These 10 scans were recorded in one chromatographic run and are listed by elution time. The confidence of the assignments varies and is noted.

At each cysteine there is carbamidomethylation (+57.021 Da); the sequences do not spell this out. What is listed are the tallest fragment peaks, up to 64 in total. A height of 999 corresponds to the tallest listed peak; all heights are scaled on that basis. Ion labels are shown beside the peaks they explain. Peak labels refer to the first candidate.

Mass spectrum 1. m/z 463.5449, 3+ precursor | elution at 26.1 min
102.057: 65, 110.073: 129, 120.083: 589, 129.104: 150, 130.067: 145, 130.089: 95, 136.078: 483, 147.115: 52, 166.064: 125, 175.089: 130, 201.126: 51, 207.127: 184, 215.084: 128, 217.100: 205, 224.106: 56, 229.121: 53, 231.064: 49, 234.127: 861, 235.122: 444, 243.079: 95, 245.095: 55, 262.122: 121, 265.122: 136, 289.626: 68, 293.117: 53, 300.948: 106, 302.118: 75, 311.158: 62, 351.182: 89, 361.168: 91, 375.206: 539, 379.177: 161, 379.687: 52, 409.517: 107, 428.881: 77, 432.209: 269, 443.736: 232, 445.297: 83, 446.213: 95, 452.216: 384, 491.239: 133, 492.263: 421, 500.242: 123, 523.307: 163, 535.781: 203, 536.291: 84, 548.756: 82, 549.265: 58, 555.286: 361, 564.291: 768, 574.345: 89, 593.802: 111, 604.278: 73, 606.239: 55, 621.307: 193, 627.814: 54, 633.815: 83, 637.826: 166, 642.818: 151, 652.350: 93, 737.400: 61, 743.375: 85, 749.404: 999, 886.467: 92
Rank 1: none found

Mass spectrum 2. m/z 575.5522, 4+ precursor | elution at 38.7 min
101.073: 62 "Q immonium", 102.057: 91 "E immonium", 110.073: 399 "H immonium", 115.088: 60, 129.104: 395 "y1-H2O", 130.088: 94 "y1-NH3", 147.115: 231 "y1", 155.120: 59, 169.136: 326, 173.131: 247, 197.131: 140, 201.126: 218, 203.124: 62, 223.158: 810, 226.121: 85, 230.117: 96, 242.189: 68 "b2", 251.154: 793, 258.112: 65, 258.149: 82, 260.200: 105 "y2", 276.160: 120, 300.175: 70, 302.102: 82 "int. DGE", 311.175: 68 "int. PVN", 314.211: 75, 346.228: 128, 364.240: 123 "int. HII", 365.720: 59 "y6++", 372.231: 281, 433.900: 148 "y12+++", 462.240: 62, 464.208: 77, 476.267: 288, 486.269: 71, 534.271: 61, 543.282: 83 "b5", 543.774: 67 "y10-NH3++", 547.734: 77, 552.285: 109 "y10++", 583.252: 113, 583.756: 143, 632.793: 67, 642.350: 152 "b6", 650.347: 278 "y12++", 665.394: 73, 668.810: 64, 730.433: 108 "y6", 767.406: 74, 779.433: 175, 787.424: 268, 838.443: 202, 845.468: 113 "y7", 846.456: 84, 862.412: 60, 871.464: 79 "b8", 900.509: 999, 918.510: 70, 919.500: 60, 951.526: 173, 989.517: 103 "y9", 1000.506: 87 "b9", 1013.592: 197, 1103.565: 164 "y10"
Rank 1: LKDGEVTQEPVNGSN[+0.9840]GYHIIK - near certain
Monoisotopic mass: 2298.1492 Da; Precursor mass error: +13.2 ppm; Backbone bonds with an ion: 11 of 20; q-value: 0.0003

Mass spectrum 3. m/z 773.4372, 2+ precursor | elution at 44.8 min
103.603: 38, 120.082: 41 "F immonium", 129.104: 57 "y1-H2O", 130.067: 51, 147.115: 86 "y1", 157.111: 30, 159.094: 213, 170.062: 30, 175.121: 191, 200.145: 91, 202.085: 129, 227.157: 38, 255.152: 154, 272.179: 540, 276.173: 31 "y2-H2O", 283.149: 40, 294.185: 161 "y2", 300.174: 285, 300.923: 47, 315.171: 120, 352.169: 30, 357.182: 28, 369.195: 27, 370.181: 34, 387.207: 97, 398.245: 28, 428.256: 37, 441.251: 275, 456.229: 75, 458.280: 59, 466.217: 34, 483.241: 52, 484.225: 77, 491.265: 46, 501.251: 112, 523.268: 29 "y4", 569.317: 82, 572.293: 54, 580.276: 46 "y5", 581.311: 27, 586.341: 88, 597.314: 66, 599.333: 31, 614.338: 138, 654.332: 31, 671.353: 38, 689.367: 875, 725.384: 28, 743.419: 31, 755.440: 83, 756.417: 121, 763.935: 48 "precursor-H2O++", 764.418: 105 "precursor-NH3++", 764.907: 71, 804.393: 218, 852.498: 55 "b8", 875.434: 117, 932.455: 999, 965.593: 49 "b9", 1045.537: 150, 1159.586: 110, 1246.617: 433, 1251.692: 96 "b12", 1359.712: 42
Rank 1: RPVVGETIIGNDFK with an M+1 precursor - toss-up

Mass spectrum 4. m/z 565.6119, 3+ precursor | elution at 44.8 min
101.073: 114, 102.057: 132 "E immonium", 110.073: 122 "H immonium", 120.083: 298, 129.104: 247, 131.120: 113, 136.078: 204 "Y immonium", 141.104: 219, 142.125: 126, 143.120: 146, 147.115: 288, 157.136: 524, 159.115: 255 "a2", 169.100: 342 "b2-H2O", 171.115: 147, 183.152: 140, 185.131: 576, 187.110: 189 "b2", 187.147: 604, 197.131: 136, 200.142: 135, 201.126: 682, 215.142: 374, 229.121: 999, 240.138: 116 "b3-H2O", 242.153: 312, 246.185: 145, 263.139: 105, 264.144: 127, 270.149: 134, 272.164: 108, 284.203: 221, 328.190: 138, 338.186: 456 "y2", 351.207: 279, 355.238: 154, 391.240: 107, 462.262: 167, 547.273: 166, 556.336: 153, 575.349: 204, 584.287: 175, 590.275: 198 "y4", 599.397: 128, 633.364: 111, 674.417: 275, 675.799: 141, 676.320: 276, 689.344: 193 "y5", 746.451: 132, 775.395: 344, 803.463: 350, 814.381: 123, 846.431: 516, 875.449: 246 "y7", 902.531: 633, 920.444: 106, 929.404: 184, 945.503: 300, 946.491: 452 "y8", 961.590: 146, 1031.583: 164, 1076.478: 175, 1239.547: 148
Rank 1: VSAEDM[+15.9949]VASVVHDYR with an M+1 precursor - very likely
Monoisotopic mass: 1692.7777 Da; Backbone bonds with an ion: 6 of 14; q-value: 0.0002

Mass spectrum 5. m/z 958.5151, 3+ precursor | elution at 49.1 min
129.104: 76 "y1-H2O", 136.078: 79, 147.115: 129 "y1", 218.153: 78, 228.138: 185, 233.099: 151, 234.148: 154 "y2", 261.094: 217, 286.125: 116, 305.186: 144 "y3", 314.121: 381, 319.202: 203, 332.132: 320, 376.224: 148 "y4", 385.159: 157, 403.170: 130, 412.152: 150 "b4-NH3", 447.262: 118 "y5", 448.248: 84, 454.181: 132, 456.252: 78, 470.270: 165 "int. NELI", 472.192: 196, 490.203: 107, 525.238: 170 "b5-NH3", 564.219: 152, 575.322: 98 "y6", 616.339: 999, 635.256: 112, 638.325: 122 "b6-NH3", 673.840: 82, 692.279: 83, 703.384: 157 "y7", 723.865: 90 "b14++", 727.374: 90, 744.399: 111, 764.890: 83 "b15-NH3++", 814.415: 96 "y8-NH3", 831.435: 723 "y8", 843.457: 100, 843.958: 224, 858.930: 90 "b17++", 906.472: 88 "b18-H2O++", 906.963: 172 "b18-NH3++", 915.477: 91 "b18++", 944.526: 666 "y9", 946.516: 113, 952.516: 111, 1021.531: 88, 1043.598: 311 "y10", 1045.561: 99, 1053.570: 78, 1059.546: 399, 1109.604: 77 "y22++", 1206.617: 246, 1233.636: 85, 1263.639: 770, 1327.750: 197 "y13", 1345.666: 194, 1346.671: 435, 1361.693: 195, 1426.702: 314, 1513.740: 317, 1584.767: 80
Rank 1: QGNELIISHGN[+0.9840]GPQVGNLVLQQQAAASK with an M+1 precursor - likely or QGN[+0.9840]ELIISHGNGPQVGNLVLQQQAAASK with an M+1 precursor - long shot

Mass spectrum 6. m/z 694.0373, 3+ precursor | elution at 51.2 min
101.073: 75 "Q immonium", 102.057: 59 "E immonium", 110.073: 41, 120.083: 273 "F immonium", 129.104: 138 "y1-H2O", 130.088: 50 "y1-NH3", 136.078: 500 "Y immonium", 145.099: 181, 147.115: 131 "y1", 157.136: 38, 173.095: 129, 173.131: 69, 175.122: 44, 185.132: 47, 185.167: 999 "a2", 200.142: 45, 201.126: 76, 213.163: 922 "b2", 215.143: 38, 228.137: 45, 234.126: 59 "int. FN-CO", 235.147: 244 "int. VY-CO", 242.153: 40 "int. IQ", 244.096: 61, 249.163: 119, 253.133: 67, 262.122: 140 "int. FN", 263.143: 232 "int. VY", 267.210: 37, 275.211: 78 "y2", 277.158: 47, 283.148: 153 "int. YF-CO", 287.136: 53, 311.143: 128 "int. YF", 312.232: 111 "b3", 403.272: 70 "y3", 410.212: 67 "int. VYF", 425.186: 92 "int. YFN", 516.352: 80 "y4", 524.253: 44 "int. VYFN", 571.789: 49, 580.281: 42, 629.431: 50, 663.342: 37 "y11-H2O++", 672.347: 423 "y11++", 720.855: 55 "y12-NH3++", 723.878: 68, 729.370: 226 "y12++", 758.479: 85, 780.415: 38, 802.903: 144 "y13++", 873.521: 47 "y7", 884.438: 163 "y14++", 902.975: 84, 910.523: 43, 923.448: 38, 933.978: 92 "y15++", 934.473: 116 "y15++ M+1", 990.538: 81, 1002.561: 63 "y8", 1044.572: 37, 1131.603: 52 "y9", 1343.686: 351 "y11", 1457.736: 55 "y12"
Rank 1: VLVYFNPDEEDEIIQKK with an M+1 precursor - near certain
Monoisotopic mass: 2078.0572 Da; Backbone bonds with an ion: 12 of 16; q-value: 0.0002

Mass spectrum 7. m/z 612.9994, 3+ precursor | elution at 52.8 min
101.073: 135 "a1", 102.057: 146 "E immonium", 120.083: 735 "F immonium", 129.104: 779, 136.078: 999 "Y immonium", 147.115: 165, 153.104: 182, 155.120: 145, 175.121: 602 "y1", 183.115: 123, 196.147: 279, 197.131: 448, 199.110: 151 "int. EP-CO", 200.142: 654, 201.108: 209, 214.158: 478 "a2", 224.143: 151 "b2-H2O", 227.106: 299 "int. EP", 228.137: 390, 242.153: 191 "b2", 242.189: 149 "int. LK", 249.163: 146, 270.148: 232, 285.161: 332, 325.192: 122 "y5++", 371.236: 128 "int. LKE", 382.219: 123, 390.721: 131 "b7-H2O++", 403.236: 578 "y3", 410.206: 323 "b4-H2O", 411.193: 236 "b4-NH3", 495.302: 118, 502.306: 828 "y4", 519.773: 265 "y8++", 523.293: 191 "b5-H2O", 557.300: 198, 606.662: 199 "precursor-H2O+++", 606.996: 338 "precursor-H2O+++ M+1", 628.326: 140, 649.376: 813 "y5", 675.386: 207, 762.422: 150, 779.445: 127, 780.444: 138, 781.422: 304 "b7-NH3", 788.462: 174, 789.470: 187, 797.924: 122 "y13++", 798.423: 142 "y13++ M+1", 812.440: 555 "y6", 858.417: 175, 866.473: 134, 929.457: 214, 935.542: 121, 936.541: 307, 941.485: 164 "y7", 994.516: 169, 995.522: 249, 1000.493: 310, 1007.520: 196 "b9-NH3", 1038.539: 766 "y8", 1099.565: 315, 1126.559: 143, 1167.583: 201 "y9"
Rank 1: QLADLKEPEYFVLDR with an M+1 precursor - near certain
Monoisotopic mass: 1834.9465 Da; Backbone bonds with an ion: 9 of 14; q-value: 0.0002

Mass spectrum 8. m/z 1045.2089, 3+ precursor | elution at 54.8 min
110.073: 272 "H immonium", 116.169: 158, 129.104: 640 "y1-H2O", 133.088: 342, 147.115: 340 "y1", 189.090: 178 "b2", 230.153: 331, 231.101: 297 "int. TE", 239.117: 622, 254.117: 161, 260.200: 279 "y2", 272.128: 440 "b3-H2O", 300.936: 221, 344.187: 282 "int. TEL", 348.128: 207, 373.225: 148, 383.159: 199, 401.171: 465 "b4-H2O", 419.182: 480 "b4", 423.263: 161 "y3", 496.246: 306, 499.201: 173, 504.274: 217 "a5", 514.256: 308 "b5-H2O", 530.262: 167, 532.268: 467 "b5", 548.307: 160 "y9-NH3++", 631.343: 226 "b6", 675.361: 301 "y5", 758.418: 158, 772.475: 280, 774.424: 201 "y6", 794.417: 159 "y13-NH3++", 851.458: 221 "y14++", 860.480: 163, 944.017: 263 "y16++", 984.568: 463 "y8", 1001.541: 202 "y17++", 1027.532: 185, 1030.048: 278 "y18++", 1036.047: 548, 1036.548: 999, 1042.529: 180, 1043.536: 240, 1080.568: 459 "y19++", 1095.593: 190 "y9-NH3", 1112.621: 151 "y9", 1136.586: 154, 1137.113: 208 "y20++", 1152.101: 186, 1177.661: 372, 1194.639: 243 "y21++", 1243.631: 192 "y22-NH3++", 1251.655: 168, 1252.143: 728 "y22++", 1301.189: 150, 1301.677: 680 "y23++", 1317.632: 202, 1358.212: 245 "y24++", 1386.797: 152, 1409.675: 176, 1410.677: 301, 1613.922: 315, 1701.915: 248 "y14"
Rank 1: STTELVDDLTGN[+0.9840]GKPLYTDQPIVHDYLK - near certain
Monoisotopic mass: 3132.5503 Da; Precursor mass error: +17.4 ppm; Backbone bonds with an ion: 18 of 27; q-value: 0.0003

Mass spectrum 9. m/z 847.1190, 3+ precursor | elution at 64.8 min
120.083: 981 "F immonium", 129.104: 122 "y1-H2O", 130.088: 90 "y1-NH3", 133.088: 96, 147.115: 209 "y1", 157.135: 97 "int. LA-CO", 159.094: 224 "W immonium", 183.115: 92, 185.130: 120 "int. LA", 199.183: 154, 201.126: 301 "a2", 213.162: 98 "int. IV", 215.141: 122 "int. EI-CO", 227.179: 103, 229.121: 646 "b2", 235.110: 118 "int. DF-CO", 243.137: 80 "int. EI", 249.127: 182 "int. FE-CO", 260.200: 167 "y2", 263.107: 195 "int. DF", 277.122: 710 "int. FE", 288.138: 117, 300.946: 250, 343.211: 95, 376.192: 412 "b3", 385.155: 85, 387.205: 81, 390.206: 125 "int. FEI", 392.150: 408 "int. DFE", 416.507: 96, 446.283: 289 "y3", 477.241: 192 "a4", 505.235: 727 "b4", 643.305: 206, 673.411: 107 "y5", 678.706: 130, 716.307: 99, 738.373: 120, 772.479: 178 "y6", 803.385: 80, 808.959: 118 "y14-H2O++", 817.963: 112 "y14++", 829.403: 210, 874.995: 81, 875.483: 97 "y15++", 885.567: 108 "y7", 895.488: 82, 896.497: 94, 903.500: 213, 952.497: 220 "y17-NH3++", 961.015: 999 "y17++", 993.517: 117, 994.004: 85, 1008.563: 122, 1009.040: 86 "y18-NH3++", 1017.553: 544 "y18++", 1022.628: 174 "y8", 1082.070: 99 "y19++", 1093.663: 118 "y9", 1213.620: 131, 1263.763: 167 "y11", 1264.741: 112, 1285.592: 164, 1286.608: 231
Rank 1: IDFEINGDQENGLAHIVNIWIK with an M+1 precursor - near certain
Monoisotopic mass: 2537.2914 Da; Backbone bonds with an ion: 15 of 21; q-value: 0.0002

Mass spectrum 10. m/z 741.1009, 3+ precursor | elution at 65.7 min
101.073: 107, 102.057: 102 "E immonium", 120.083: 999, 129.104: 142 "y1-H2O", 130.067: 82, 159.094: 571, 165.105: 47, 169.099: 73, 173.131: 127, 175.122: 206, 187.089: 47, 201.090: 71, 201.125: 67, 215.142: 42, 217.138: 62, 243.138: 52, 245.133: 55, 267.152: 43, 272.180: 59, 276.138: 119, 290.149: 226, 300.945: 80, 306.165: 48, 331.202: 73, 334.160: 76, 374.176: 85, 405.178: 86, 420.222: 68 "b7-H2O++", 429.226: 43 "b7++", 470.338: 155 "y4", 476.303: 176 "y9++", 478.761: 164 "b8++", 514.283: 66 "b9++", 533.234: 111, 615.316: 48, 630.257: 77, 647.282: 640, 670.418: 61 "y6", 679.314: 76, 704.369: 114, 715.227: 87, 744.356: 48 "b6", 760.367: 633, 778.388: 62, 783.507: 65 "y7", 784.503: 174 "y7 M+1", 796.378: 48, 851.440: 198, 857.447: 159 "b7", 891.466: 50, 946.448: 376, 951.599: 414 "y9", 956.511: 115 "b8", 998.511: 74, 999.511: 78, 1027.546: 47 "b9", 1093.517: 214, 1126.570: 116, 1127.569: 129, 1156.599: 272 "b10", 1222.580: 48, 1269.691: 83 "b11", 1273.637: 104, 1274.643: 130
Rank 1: REELESLVAEIPAIAEPLIK with an M+1 precursor - very likely
Monoisotopic mass: 2219.2413 Da; Backbone bonds with an ion: 9 of 19; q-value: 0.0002

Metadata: Conditions of this sample: material: bacterial cells; medium: meat simulation medium; time: exponential growth phase. The protein sample was treated with trypsin for digestion. Acquisition: HCD on Q Exactive HF-X.